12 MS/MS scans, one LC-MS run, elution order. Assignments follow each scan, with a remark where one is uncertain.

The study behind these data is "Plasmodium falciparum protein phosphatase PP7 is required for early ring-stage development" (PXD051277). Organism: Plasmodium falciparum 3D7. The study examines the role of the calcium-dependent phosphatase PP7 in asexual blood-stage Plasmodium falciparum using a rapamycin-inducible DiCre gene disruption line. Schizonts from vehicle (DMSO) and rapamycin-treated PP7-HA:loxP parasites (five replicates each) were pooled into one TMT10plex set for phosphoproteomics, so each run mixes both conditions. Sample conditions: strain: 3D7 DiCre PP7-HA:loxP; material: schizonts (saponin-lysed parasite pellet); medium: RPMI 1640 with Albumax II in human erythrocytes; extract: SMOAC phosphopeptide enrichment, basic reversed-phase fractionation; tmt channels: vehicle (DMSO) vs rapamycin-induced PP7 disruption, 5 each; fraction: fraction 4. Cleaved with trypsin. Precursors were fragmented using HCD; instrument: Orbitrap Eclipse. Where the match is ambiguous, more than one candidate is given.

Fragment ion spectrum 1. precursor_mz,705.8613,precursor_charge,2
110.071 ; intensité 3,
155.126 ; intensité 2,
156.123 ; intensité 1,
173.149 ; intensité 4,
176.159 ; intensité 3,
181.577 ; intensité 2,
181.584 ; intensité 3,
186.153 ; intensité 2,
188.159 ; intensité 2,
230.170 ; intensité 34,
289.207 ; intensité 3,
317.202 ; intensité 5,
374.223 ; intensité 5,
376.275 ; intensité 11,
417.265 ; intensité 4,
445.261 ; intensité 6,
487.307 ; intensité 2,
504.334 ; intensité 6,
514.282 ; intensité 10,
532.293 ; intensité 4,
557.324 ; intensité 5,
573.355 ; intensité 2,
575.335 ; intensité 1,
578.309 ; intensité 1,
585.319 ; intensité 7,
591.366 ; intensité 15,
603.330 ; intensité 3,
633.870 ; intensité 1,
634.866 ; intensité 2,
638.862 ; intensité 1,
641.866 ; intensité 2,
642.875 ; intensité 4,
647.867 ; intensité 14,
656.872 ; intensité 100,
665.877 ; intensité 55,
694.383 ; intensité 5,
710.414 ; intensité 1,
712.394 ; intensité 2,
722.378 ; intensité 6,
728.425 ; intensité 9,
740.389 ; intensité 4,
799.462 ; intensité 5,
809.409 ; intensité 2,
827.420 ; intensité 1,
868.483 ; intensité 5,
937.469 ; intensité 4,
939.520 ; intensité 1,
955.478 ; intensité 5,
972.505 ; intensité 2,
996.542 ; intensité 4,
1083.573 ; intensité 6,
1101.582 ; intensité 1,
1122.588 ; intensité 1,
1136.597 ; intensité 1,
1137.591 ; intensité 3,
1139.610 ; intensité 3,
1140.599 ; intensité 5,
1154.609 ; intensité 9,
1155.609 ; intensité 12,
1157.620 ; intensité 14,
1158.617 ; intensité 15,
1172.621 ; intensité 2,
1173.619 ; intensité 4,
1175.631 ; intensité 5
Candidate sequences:
1) (+229.16)-SGAS(+79.97)AHSQK(+229.16) - 95%
Fragment ions:
110.071: Imm-H
230.170: cleaved tag
289.207: a1
317.202: b1
374.223: b2
376.275: y1
417.265: a3
445.261: b3
487.307: y2-NH3
504.334: y2
514.282: b4-H3PO4
573.355: y3-H2O
585.319: b5-H3PO4
591.366: y3
656.872: precursor-H3PO4 2+
710.414: y4-H2O
722.378: b6-H3PO4
728.425: y4
799.462: y5
809.409: b7-H3PO4
868.483: y6-H3PO4
937.469: b8-H3PO4
939.520: y7-H3PO4
996.542: y8-H3PO4

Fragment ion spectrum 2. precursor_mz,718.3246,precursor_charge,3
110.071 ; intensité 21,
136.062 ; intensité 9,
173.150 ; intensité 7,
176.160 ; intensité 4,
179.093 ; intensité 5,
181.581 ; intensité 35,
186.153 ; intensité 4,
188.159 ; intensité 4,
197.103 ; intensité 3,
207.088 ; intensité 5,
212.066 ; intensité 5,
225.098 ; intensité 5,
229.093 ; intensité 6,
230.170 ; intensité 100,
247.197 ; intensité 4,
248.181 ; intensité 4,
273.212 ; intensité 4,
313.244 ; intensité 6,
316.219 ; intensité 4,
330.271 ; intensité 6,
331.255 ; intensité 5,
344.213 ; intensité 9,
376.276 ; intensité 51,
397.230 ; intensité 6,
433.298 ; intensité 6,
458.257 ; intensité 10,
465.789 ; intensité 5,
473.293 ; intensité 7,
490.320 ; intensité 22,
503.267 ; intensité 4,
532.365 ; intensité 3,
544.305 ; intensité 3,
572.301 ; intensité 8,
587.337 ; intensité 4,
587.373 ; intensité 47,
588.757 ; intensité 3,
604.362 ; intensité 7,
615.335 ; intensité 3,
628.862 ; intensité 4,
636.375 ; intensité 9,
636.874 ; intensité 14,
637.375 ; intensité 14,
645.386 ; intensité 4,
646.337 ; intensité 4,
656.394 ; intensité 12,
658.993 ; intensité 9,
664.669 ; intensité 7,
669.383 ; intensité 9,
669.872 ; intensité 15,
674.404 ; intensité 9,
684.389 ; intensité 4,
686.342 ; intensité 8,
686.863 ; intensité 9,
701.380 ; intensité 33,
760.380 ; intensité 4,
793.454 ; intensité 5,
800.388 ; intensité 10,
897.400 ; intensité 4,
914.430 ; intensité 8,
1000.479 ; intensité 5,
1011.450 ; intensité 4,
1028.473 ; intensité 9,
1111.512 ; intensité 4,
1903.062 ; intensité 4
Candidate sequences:
1) (+229.16)-NNNNNNNM(+15.99)SHS(+79.97)PNK(+229.16) - 90%
2) (+229.16)-NNNNNNNM(+15.99)S(+79.97)HSPNK(+229.16) - 5%
Positional isomers that this scan does not fully resolve.
Fragment ions (best match):
110.071: Imm-H
230.170: cleaved tag
316.219: a1
344.213: b1
376.276: y1
397.230: y5-H3PO4 2+
458.257: b2
473.293: y2-NH3
490.320: y2
544.305: a3
572.301: b3
587.373: y3
656.394: y4-H3PO4
686.342: b4
793.454: y5-H3PO4
800.388: b5
897.400: b6-NH3
914.430: b6
1000.479: a7
1011.450: b7-NH3
1028.473: b7
1111.512: b8-CH4SO

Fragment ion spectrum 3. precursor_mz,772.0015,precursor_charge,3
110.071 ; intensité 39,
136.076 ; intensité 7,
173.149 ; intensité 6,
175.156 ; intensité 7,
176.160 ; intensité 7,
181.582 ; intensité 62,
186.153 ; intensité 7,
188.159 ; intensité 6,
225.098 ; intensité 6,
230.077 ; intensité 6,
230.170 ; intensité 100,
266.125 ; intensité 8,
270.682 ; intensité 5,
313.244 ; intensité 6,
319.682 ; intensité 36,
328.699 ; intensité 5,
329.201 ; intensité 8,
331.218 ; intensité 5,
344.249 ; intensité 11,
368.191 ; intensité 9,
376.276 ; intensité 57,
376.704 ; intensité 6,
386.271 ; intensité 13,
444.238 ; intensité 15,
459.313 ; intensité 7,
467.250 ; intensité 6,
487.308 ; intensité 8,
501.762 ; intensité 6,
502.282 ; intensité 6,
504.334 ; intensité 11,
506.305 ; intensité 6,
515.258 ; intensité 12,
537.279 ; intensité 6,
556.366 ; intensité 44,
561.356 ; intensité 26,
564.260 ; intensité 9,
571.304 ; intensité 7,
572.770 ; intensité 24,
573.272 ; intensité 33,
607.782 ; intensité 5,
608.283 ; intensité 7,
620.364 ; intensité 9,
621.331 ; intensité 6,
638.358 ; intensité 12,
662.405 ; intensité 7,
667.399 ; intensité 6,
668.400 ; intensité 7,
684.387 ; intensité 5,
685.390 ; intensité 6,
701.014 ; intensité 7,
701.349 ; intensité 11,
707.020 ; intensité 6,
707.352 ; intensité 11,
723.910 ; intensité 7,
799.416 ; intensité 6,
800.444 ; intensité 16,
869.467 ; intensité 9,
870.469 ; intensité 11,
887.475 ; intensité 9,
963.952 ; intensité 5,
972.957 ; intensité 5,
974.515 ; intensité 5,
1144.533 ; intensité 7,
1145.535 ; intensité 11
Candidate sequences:
1) (+229.16)-RHDNYNDSSS(+79.97)S(+79.97)TGQK(+229.16) - 20%
2) (+229.16)-RHDNYNDS(+79.97)S(+79.97)SSTGQK(+229.16) - 15%
3) (+229.16)-RHDNYNDSS(+79.97)S(+79.97)STGQK(+229.16) - 15%
4) (+229.16)-RHDNYNDSS(+79.97)SS(+79.97)TGQK(+229.16) - 15%
5) something else - 35%
Positional isomers that this scan does not fully resolve.
Fragment ions (best match):
110.071: Imm-H
136.076: Imm-Y
230.170: cleaved tag
319.682: b3 2+
368.191: b4-NH3 2+
376.276: y1
376.704: b4 2+
386.271: b1
487.308: y2-NH3
504.334: y2
506.305: b2-NH3
515.258: b6 2+
561.356: y3
564.260: b7-NH3 2+
572.770: b7 2+
573.272: b7 2+ isotope
621.331: b3-NH3
638.358: b3
662.405: y4
1144.533: b7

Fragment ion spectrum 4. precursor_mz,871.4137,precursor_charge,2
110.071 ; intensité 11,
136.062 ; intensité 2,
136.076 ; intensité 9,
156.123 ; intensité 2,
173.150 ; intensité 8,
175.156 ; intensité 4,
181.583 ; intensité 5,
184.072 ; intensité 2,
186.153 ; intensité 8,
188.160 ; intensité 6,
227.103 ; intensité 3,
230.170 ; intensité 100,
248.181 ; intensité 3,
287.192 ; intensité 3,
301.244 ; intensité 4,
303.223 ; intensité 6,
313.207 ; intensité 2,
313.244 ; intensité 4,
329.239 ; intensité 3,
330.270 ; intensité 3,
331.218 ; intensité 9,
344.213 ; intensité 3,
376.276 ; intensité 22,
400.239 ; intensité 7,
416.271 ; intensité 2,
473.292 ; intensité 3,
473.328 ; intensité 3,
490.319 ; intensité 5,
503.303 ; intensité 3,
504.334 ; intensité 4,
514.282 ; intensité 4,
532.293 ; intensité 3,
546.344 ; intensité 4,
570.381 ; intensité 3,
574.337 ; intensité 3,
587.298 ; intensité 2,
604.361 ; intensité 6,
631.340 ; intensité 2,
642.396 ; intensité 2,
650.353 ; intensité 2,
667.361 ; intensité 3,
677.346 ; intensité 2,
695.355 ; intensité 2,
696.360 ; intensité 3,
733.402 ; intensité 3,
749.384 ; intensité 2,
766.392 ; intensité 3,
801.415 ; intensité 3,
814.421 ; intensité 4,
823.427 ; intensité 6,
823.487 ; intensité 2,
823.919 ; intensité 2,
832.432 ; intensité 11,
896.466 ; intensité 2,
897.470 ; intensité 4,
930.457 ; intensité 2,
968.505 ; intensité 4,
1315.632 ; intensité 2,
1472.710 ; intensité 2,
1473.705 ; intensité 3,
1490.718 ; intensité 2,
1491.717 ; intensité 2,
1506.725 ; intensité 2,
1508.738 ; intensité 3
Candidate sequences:
1) (+229.16)-TSNYAY(+79.97)ENNK(+229.16) - 95%
Fragment ions:
136.076: Imm-Y
230.170: cleaved tag
303.223: a1
331.218: b1
376.276: y1
400.239: b2-H2O
473.292: y2-NH3
490.319: y2
514.282: b3-H2O
532.293: b3
604.361: y3
667.361: a4
677.346: b4-H2O
695.355: b4
733.402: y4
766.392: b5

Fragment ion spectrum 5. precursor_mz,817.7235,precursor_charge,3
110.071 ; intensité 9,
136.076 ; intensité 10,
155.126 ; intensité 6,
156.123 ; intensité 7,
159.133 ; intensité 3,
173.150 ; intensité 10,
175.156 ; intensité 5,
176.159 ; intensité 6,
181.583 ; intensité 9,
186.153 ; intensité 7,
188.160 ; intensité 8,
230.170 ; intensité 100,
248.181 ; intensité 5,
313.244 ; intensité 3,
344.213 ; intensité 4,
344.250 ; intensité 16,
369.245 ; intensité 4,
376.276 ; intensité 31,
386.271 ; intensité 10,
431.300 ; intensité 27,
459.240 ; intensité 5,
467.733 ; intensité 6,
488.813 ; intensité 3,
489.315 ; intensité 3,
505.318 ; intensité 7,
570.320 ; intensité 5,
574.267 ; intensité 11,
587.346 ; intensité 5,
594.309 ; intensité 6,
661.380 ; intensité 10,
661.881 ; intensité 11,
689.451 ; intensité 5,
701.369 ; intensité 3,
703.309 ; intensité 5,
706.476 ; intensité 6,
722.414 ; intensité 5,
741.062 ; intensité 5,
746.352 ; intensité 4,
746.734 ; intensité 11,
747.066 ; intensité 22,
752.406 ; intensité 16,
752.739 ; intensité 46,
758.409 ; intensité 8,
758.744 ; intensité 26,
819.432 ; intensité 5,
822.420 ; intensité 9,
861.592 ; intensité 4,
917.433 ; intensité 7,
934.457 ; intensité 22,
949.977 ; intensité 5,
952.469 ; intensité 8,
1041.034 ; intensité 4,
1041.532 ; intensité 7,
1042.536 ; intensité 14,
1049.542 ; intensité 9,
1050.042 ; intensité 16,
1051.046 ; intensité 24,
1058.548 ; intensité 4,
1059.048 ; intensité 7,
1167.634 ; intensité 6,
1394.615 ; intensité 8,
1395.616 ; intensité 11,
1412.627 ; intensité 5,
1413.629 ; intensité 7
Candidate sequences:
1) (+229.16)-RSNYS(+79.97)DFS(+79.97)EDQK(+229.16)K(+229.16) - 99%
Fragment ions:
136.076: Imm-Y
230.170: cleaved tag
376.276: y1
386.271: b1
431.300: y3 2+
467.733: b6-H3PO4 2+
488.813: y4 2+
489.315: y4 2+ isotope
570.320: b3-NH3
587.346: b3
661.380: y7-H3PO4 2+
661.881: y7-H3PO4 2+ isotope
701.369: y7-H2O 2+
819.432: b5-H3PO4
861.592: y3
934.457: b6-H3PO4

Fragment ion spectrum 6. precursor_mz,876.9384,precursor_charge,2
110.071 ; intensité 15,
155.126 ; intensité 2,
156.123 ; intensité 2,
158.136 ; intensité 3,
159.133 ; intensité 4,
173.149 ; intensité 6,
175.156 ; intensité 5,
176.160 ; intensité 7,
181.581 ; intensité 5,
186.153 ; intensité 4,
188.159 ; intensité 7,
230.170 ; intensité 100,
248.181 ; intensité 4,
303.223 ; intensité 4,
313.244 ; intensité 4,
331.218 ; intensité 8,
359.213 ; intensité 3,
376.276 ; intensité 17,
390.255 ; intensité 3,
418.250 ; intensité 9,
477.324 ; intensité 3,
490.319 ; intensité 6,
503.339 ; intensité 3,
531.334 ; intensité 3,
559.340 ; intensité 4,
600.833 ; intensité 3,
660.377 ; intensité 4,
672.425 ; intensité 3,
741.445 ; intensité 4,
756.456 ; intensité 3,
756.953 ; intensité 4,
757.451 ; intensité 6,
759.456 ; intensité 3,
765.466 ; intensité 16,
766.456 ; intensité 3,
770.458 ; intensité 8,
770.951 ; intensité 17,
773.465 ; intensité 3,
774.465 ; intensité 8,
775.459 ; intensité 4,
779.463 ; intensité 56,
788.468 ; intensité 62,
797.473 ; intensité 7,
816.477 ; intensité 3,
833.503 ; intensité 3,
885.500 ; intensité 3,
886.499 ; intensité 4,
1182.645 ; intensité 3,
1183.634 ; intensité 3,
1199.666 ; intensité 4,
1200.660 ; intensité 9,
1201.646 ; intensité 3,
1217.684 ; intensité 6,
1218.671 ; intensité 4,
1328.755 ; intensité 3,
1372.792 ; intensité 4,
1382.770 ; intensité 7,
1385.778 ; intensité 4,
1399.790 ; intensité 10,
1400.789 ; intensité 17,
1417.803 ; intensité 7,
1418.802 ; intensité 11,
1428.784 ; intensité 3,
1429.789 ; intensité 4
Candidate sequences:
1) (+229.16)-TSIERS(+79.97)LS(+79.97)NK(+229.16) - 90%
Fragment ions:
230.170: cleaved tag
303.223: a1
331.218: b1
376.276: y1
390.255: a2
418.250: b2
490.319: y2
503.339: a3
531.334: b3
559.340: y3-H3PO4
660.377: b4
672.425: y4-H3PO4
816.477: b5
885.500: b6-H3PO4

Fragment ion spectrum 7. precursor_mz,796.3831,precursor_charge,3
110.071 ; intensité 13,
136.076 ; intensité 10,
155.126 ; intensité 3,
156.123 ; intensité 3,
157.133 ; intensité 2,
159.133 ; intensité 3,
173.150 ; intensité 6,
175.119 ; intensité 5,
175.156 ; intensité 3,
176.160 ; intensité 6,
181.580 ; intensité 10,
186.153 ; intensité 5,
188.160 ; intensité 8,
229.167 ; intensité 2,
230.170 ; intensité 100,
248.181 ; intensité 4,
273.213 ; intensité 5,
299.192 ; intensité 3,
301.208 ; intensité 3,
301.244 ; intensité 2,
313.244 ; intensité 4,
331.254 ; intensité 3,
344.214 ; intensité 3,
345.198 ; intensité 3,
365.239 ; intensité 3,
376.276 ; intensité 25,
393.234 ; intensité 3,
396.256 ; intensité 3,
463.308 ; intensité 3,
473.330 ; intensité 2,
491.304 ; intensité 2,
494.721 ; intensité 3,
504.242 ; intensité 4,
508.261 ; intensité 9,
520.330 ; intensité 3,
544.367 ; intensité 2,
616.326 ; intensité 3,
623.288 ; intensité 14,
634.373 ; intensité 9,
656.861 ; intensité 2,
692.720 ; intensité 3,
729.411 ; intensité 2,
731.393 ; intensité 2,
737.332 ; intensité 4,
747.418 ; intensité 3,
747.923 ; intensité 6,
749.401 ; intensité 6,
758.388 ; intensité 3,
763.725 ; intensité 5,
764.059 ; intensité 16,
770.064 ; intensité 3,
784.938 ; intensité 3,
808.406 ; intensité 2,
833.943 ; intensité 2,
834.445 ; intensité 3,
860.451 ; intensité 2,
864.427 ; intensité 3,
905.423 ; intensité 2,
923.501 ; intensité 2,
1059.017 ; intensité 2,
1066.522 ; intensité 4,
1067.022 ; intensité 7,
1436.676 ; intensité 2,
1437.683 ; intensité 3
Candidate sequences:
1) (+229.16)-YDDNVS(+79.97)K(+229.16)YDDNGSK(+229.16) - 95%
Fragment ions:
136.076: Imm-Y
230.170: cleaved tag
365.239: a1
376.276: y1
393.234: b1
463.308: y2
508.261: b2
520.330: y3
623.288: b3
634.373: y4
731.393: y5-H2O
737.332: b4
749.401: y5
763.725: precursor-H3PO4 3+
833.943: y11-H3PO4 2+
834.445: y11-H3PO4 2+ isotope
864.427: y6
905.423: b6-H3PO4

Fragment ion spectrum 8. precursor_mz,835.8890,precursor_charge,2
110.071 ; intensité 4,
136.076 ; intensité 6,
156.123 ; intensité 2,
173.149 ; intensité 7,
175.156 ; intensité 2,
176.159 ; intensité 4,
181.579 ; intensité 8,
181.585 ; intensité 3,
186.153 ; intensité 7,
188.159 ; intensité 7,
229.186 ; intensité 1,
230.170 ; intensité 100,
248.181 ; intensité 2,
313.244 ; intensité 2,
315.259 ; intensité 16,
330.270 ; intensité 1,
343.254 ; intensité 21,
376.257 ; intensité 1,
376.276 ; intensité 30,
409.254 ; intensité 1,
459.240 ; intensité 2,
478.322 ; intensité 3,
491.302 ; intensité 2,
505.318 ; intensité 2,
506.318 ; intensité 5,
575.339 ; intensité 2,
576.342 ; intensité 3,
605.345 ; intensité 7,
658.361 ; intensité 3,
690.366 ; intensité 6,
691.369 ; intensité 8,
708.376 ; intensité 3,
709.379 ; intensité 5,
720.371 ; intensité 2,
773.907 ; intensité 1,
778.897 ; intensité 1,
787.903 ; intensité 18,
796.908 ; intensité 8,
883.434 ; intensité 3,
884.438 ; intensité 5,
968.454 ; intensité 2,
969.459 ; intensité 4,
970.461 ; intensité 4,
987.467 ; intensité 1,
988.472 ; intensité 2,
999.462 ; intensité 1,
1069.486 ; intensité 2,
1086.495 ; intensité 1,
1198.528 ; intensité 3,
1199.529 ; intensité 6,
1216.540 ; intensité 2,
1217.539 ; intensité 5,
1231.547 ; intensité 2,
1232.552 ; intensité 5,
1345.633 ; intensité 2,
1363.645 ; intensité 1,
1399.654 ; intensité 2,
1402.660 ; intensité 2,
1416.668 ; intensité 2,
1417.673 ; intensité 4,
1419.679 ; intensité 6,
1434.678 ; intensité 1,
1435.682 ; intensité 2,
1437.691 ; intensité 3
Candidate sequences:
1) (+229.16)-LYS(+79.97)DYDNDK(+229.16) - 98%
Fragment ions:
136.076: Imm-Y
230.170: cleaved tag
315.259: a1
343.254: b1
376.276: y1
478.322: a2
491.302: y2
506.318: b2
575.339: b3-H3PO4
605.345: y3
690.366: b4-H3PO4
720.371: y4
883.434: y5
968.454: b6-H3PO4

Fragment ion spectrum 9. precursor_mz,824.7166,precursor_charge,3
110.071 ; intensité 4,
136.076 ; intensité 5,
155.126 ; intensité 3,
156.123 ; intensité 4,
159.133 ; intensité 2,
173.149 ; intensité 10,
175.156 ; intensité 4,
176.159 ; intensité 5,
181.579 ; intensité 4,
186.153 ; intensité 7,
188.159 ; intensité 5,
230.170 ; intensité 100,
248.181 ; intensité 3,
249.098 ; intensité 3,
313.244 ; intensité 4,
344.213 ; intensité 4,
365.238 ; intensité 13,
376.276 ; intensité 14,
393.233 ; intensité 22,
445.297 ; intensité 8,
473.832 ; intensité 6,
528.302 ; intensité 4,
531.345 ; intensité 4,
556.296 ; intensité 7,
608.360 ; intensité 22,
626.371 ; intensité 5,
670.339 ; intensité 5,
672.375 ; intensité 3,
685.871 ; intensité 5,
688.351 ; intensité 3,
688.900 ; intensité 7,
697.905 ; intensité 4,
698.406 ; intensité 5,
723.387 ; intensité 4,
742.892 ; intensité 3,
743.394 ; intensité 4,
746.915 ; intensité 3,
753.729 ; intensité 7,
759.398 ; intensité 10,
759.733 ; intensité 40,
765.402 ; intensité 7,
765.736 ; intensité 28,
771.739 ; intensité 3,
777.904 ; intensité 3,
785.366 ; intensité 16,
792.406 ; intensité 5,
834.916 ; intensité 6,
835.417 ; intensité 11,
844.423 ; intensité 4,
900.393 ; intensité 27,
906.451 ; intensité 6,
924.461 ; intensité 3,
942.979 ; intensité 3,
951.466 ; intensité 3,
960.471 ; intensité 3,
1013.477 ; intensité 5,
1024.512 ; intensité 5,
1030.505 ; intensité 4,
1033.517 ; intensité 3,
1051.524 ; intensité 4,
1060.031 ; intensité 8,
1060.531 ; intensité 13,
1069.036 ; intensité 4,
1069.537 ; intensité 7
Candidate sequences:
1) (+229.16)-YYNDDLK(+229.16)NS(+79.97)DYS(+79.97)K(+229.16) - 99%
Fragment ions:
136.076: Imm-Y
230.170: cleaved tag
365.238: a1
376.276: y1
393.233: b1
445.297: y2-H3PO4
528.302: a2
556.296: b2
608.360: y3-H3PO4
670.339: b3
685.871: b7 2+
723.387: y4-H3PO4
742.892: b8 2+
743.394: b8 2+ isotope
785.366: b4
834.916: b10-H3PO4 2+
835.417: b10-H3PO4 2+ isotope
900.393: b5
1013.477: b6

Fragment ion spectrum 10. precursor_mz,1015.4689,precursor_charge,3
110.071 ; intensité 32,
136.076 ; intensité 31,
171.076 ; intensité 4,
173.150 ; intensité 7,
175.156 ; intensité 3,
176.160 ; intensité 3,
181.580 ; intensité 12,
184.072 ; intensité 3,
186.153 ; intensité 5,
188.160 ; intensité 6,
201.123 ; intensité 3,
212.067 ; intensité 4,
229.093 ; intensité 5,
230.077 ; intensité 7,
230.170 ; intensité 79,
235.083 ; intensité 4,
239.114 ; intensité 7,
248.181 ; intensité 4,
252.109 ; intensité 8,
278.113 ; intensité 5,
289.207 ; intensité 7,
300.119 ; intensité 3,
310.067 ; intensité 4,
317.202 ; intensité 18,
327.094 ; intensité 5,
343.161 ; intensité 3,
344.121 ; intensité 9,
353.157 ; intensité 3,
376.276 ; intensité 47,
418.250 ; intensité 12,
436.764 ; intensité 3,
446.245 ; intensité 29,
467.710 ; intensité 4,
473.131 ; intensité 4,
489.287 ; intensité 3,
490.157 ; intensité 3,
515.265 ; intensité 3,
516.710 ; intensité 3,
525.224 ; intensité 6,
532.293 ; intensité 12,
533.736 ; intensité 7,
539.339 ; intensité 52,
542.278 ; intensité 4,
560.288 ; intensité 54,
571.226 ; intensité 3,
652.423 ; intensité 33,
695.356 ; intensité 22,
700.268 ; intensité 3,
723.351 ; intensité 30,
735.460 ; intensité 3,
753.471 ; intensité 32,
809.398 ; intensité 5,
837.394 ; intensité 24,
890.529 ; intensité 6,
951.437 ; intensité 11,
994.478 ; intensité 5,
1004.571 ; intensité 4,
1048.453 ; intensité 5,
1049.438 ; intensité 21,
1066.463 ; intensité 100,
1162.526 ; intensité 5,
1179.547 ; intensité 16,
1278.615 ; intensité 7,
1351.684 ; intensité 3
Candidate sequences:
1) (+229.16)-SENYNNDIVSTEYS(+79.97)DNHTLYK(+229.16) - 60%
2) (+229.16)-SENYNNDIVS(+79.97)TEYSDNHTLYK(+229.16) - 20%
3) (+229.16)-SENYNNDIVST(+79.97)EYSDNHTLYK(+229.16) - 10%
4) (+229.16)-SENYNNDIVSTEY(+79.97)SDNHTLYK(+229.16) - 10%
Positional isomers that this scan does not fully resolve.
Fragment ions (best match):
110.071: Imm-H
136.076: Imm-Y
229.093: internal-NN
230.077: internal-ND
230.170: cleaved tag
239.114: internal-HT
252.109: internal-NH
278.113: internal-NY
289.207: a1
317.202: b1
343.161: internal-NDI
344.121: internal-NND
353.157: internal-NHT
376.276: y1
418.250: a2
436.764: y5-H2O 2+
446.245: b2
515.265: internal-HTLY
532.293: a3
539.339: y2
542.278: b3-H2O
560.288: b3
652.423: y3
695.356: a4
723.351: b4
735.460: y4-H2O
753.471: y4
809.398: a5
837.394: b5
890.529: y5
951.437: b6
1004.571: y6
1048.453: b7-H2O
1049.438: b7-NH3
1066.463: b7
1162.526: b8-NH3
1179.547: b8
1278.615: b9
1351.684: y9-H3PO4

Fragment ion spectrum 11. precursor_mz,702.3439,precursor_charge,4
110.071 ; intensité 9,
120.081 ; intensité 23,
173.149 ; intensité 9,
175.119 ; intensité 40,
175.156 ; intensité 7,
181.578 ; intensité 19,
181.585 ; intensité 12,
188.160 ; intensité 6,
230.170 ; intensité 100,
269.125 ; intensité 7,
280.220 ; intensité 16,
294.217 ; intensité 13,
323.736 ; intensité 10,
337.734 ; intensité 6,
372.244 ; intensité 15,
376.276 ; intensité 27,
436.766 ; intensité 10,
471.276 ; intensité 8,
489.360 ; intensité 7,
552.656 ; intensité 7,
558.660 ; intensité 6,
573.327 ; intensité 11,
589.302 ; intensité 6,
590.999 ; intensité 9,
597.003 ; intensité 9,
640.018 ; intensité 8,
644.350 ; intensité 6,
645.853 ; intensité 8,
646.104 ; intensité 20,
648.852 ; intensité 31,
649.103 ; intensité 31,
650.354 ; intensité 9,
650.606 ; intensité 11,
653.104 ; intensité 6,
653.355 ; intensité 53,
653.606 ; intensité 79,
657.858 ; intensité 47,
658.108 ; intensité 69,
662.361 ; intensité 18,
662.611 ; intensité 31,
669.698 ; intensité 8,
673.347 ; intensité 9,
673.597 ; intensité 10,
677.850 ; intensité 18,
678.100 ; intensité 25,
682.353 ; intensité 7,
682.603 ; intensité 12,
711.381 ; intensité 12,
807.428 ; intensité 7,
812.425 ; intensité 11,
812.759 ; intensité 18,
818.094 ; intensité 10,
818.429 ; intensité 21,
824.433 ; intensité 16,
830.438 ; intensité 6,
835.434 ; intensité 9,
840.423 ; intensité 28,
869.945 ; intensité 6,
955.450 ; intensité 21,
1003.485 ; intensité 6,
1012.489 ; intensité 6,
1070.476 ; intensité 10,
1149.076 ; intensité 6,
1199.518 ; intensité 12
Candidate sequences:
1) (+229.16)-K(+229.16)SS(+79.97)ES(+79.97)LK(+229.16)EDDEFFLER - 90%
2) (+229.16)-K(+229.16)S(+79.97)SES(+79.97)LK(+229.16)EDDEFFLER - 10%
Positional isomers that this scan does not fully resolve.
Fragment ions (best match):
120.081: Imm-F
175.119: y1
230.170: cleaved tag
294.217: b1 2+
337.734: b2 2+
372.244: b3-H3PO4 2+
436.766: b4-H3PO4 2+
677.850: precursor-H3PO4 4+
678.100: precursor-H3PO4 4+ isotope
711.381: y5
824.433: b3-NH3
835.434: y11 2+
840.423: y6
869.945: y12-H3PO4 2+
955.450: y7
1070.476: y8
1199.518: y9

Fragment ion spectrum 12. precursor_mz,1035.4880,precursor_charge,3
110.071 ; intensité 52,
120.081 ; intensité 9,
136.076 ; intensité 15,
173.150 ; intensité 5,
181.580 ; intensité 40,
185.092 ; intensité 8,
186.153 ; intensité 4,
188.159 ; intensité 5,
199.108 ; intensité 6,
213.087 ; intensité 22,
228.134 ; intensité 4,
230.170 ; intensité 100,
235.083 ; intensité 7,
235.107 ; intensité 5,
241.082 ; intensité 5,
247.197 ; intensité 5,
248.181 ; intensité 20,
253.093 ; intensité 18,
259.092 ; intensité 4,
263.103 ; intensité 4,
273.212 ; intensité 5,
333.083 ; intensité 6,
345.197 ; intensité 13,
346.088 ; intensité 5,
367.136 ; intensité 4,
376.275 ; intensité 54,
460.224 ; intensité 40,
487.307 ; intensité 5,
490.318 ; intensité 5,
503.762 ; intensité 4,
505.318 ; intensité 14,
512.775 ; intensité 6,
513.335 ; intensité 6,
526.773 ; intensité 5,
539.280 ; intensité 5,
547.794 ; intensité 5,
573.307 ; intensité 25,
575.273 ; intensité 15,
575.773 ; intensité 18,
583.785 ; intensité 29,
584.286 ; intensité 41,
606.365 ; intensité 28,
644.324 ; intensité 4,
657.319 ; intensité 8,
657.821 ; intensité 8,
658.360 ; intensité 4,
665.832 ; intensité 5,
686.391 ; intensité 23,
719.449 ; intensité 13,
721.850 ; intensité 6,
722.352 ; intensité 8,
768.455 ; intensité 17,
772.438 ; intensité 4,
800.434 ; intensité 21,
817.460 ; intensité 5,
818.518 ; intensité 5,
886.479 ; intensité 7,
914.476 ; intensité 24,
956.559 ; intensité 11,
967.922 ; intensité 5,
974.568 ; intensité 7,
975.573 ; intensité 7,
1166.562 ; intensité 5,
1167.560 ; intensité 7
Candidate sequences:
1) (+229.16)-DDLLNNHDFQFDDDVS(+79.97)SVITEK(+229.16) - 50%
2) (+229.16)-DDLLNNHDFQFDDDVSS(+79.97)VITEK(+229.16) - 50%
Positional isomers that this scan does not fully resolve.
Fragment ions (best match):
110.071: Imm-H
120.081: Imm-F
228.134: internal-LN
230.170: cleaved tag
235.107: internal-DF-CO
253.093: internal-HD
263.103: internal-DF
345.197: b1
346.088: internal-DDD
367.136: internal-NHD
376.275: y1
460.224: b2
487.307: y2-H2O
505.318: y2
573.307: b3
575.273: b8-NH3 2+
575.773: b8-NH3 2+ isotope
583.785: b8 2+
584.286: b8 2+ isotope
606.365: y3
657.319: b9 2+
657.821: b9 2+ isotope
686.391: b4
719.449: y4
772.438: a5
800.434: b5
818.518: y5
886.479: a6
914.476: b6
974.568: y7-H3PO4
975.573: y7-H3PO4 isotope
1166.562: b8
1167.560: b8 isotope